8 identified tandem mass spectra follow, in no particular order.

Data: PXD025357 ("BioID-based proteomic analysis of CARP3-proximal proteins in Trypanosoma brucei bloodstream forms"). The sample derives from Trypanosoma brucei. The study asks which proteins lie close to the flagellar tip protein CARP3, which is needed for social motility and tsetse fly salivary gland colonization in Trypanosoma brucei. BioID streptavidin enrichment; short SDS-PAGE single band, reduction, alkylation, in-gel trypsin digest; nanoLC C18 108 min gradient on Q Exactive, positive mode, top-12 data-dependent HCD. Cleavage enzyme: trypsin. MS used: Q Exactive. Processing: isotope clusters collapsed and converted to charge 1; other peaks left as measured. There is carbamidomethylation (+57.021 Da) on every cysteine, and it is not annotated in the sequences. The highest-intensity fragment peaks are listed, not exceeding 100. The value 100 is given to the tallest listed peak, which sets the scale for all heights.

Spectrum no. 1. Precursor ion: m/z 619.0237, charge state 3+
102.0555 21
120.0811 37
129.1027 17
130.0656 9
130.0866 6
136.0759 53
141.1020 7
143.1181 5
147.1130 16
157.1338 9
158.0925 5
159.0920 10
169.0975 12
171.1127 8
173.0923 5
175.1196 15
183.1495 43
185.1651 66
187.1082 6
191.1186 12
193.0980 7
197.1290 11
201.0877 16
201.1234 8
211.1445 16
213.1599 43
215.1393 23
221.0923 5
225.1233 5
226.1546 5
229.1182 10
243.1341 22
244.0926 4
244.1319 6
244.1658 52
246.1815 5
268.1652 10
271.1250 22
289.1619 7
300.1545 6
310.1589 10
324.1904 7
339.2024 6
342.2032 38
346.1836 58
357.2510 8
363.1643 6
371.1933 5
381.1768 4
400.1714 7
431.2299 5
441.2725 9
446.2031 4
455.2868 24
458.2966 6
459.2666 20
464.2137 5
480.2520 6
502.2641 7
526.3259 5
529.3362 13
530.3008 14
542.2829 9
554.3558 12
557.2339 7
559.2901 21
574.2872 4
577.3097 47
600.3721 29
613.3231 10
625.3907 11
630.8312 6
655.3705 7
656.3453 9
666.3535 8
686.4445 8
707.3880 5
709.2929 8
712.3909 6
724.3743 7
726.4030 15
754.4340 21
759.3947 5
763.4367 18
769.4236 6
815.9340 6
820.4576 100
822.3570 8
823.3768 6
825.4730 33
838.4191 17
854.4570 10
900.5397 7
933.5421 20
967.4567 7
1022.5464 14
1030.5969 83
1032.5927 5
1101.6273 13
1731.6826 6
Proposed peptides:
* LVELVAEAPIGYAATLPK 0.99
Mass error: -0.5 ppm
Precursor neutral mass: 1854.049 Da
Order not fixed by the main ion series: L1-V2
Ions assigned: 820.46: y8 | 1030.60: y10 | 185.17: a2 | 136.08: imm. Y | 244.17: y2 | 213.16: b2 | 183.15: internal PI-CO | 342.20: b3 | 825.47: b8 | 600.37: y6 | 455.29: b4 | 215.14: internal TL | 243.13: internal EL | 754.43: b7 | 102.06: imm. E | 933.54: y9 | 763.44: y7 | 129.10: y1-H2O | 211.14: internal PI | 201.09: internal AE | 147.11: y1 | 529.34: y5 | 1101.63: y11 | 169.10: internal AP | 554.36: b5 | 625.39: b6 | 197.13: internal TL-H2O | 229.12: internal VE | 268.17: internal PIG | 441.27: y4-NH3 | 171.11: internal VA | 201.12: internal VE-CO | 357.25: y3 | 193.10: internal GY-CO | 141.10: internal AP-CO | 502.26: internal PIGYA | 324.19: b3-H2O | 244.13: internal AAT | 300.15: internal VAE | 130.09: y1-NH3 | 363.16: internal GYAA | 458.30: y4 | 339.20: internal APIG | 371.19: internal VAEA | 226.15: y2-H2O | 173.09: internal AT | 225.12: internal EL-H2O | 431.23: internal PIGY | 143.12: internal VA-CO | 221.09: internal GY

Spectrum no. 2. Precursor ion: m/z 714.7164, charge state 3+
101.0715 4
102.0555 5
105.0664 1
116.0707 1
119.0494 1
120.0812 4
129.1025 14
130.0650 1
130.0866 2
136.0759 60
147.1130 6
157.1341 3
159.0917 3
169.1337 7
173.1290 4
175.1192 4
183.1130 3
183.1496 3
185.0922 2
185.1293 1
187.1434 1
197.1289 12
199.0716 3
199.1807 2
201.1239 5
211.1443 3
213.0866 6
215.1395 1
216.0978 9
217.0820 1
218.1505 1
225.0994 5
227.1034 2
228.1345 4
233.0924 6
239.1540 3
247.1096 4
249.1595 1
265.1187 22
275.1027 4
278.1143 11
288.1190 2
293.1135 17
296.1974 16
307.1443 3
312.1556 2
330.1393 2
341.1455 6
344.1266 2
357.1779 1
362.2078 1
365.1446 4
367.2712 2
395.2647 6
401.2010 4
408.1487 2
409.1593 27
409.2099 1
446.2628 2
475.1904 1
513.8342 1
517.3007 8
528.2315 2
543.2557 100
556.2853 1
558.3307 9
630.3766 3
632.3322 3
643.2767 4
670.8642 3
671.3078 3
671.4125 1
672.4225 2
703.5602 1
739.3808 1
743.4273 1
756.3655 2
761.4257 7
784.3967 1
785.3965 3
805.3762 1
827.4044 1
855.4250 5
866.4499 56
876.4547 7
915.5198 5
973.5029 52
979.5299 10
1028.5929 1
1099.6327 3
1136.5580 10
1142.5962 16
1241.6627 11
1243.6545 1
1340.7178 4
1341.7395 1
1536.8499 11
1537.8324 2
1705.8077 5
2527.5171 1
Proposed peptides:
* YNSQLPVVVYLPHNTELR 0.99
Mass error: +0.2 ppm
Precursor neutral mass: 2141.127 Da
Order not fixed by the main ion series: Y1-N2, Q4-L5, P6-V7, P12-H13, N14-L17
Ions assigned: 136.08: imm. Y | 866.45: y7 | 1142.60: y9 | 296.20: internal PVV | 1241.66: y10 | 1536.85: y13 | 278.11: b2 | 979.53: y8 | 558.33: internal PVVVY | 395.26: internal PVVV | 102.06: imm. E | 175.12: y1 | 365.14: b3 | 1340.72: y11 | 101.07: imm. Q | 632.33: y5 | 785.40: b7-NH3 | 670.86: y11 2+ | 330.14: internal NSQ | 671.41: internal PVVVYL | 362.21: internal VVY | 784.40: b7-H2O | 475.19: b4-H2O

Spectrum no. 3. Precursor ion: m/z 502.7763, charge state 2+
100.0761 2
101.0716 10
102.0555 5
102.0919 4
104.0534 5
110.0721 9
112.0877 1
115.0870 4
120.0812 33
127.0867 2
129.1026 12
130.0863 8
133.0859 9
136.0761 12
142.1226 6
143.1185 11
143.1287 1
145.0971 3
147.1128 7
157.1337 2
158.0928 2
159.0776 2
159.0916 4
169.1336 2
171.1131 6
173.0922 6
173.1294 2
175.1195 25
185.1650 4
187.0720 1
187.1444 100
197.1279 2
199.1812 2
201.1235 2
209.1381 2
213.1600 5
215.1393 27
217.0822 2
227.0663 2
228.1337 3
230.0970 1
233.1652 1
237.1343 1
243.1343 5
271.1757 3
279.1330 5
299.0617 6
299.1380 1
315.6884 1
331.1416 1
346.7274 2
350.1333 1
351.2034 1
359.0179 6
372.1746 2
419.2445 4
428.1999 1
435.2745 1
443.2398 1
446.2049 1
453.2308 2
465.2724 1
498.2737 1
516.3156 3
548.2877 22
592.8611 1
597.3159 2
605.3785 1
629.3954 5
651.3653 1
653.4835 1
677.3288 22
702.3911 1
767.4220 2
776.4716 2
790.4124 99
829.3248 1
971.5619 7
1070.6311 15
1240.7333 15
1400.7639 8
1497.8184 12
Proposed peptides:
* TILEEMLR 0.99
Mass error: +0.8 ppm
Precursor neutral mass: 1003.538 Da
Order not fixed by the main ion series: T1-I2, M6-L7
Ions assigned: 187.14: a2 | 790.41: y6 | 215.14: b2 | 175.12: y1 | 548.29: y4 | 677.33: y5 | 243.13: internal LE | 104.05: imm. M | 102.06: imm. E | 419.24: y3 | 271.18: y2-NH3 | 372.17: internal LEE | 197.13: b2-H2O | 158.09: y1-NH3 | 112.09: imm. R-NH3

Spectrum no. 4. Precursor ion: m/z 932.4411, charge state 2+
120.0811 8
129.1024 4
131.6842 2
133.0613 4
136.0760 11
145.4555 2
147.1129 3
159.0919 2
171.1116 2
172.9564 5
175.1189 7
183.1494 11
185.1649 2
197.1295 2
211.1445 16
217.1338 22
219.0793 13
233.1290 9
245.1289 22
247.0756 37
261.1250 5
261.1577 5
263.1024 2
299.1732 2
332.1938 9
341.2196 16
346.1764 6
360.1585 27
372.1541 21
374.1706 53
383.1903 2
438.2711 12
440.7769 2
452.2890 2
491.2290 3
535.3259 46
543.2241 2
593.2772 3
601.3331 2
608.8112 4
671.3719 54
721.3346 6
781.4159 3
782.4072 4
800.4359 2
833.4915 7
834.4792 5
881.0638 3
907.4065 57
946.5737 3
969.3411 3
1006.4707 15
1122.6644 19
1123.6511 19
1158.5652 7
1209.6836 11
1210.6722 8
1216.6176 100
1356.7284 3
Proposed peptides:
* [Gln->pyro-Glu]-QYPFEPLVWQMSAER 0.99
Mass error: +0.8 ppm
Precursor neutral mass: 1862.868 Da
Order not fixed by the main ion series: Q1-P3, F4-E5, P6-L7, M11-E14
Ions assigned: 1216.62: y10 | 907.41: y7 | 374.17: internal PFE | 372.15: b3 | 1006.47: y8 | 136.08: imm. Y | 120.08: imm. F | 175.12: y1 | 721.33: y6 | 608.81: y10 2+ | 593.28: y5 | 159.09: imm. W

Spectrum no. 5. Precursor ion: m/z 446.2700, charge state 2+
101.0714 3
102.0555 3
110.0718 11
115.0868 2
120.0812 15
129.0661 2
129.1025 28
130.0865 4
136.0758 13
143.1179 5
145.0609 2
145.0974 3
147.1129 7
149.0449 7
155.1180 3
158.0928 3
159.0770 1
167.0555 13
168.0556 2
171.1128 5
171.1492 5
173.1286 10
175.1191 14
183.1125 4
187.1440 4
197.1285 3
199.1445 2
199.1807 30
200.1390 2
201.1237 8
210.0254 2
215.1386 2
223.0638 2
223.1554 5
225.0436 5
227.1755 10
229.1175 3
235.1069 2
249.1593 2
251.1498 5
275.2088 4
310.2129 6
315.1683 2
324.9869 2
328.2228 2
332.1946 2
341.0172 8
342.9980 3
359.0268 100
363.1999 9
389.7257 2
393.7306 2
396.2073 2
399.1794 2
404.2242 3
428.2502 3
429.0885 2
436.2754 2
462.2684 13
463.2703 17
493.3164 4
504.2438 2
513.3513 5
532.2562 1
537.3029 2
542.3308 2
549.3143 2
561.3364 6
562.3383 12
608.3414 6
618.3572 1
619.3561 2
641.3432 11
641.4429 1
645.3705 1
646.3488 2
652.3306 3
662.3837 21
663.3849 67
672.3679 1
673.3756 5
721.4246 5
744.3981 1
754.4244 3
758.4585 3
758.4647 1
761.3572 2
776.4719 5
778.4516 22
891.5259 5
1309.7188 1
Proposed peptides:
* LGLDFAKK 0.90
Mass error: +3.2 ppm
Precursor neutral mass: 890.525 Da
Order not fixed by the main ion series: F5-A6
Ions assigned: 129.10: y1-H2O | 778.45: y7 | 120.08: imm. F | 147.11: y1 | 608.34: y5 | 721.42: y6 | 171.11: b2 | 143.12: a2 | 891.53: p | 493.32: y4 | 275.21: y2 | 130.09: y1-NH3 | 389.73: y7 2+

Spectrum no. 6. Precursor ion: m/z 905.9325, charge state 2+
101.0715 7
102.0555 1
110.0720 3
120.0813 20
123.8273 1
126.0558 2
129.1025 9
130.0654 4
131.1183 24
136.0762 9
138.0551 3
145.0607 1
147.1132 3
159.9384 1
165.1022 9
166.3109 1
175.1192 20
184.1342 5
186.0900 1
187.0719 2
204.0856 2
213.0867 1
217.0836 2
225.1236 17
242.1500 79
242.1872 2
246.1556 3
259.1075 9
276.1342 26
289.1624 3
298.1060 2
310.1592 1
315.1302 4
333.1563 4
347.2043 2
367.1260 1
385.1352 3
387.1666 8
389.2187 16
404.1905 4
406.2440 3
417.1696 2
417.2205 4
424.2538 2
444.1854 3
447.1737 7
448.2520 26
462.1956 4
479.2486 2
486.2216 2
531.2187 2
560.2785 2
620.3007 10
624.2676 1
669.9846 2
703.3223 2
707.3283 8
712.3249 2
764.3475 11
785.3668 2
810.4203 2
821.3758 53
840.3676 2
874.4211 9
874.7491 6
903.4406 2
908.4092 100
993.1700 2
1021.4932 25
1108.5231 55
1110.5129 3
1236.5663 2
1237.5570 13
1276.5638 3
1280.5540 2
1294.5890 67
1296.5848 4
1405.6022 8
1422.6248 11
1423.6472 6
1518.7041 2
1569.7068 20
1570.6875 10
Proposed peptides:
* IQFQGESLSGGSGDTTAR 0.99
Mass error: +0.6 ppm
Precursor neutral mass: 1809.850 Da
Order not fixed by the main ion series: I1-Q2, G13-D14
Ions assigned: 908.41: y10 | 242.15: b2 | 1294.59: y14 | 1108.52: y12 | 821.38: y9 | 276.13: internal QF | 448.25: y4 | 1021.49: y11 | 1569.71: y16 | 175.12: y1 | 120.08: imm. F | 225.12: b2-NH3 | 389.22: b3 | 1237.56: y13 | 764.35: y8 | 620.30: y6 | 707.33: y7 | 101.07: imm. Q | 315.13: internal QGE | 462.20: internal FQGE | 333.16: internal FQG | 404.19: internal QFQ | 246.16: y2 | 347.20: y3 | 785.37: y16 2+ | 187.07: internal GE | 217.08: internal ES | 145.06: internal SG | 102.06: imm. E

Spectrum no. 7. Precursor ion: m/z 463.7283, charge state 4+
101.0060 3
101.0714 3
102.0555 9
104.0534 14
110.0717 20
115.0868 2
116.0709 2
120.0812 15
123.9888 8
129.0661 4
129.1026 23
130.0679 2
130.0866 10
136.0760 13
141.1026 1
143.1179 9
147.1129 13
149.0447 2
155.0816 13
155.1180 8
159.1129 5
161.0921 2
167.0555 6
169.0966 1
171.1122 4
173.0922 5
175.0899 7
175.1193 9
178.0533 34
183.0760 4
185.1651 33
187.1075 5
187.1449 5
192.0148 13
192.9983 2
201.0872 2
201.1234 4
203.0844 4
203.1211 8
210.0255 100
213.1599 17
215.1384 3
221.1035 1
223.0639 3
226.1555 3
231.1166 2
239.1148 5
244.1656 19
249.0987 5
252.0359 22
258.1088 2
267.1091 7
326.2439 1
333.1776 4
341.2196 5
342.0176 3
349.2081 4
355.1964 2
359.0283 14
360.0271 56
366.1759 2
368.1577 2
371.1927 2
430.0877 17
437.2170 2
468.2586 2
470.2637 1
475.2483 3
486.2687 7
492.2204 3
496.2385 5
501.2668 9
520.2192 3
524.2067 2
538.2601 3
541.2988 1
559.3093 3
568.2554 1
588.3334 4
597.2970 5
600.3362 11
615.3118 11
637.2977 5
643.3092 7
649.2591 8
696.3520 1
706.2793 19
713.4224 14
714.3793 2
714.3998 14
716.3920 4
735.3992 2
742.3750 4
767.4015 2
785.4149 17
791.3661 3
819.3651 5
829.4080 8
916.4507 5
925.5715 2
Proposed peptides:
* EAAEHEGIVMAVEHTTK 0.99
Mass error: +0.4 ppm
Precursor neutral mass: 1850.884 Da
Order not fixed by the main ion series: E1-A2, A3-V9
Ions assigned: 129.10: y1-H2O | 110.07: imm. H | 706.28: b7-H2O | 785.41: y7 | 104.05: imm. M | 147.11: y1 | 615.31: y5 | 130.09: y1-NH3 | 102.06: a1 | 649.26: b6-H2O | 486.27: y4 | 173.09: a2 | 916.45: y8 | 819.37: b8-H2O | 597.30: y5-H2O | 349.21: y3 | 183.08: b2-H2O | 520.22: b5-H2O | 116.07: y2-NH3 2+ | 468.26: y4-H2O | 767.40: y7-H2O | 201.09: b2 | 714.38: y6 | 368.16: internal EHT | 437.22: internal HEGI | 366.18: internal VEH

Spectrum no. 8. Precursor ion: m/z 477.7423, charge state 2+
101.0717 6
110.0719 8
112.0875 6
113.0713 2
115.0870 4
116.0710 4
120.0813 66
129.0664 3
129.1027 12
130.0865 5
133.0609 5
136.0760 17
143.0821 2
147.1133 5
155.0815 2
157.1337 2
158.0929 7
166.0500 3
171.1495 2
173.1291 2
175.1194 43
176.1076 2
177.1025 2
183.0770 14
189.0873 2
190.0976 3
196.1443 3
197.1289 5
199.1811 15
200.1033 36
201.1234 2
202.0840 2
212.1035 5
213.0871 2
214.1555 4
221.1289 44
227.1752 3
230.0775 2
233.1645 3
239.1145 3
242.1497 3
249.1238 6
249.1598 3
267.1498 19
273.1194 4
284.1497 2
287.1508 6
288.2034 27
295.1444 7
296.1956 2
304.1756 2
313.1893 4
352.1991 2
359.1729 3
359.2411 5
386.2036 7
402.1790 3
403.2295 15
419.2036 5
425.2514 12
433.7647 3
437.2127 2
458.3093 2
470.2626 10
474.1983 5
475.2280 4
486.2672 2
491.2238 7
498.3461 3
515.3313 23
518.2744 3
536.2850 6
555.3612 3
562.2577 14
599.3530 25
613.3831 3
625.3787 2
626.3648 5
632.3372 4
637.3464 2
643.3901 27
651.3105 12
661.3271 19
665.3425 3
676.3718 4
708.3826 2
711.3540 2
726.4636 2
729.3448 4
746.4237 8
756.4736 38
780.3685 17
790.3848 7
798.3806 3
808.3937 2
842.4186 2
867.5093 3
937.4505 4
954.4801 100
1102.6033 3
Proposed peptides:
* FRDVFDR 0.95
Mass error: -2.0 ppm
Precursor neutral mass: 953.470 Da
Order not fixed by the main ion series: F1-R2
Ions assigned: 954.48: p | 120.08: imm. F | 175.12: y1 | 780.37: b6 | 651.31: y5 | 790.38: y6-NH3 | 158.09: y1-NH3 | 536.29: y4 | 287.15: b2-NH3 | 112.09: imm. R-NH3 | 419.20: b3 | 273.12: y2-NH3 | 665.34: b5 | 518.27: b4 | 402.18: b3-NH3 | 637.35: a5 | 304.18: b2 | 437.21: y3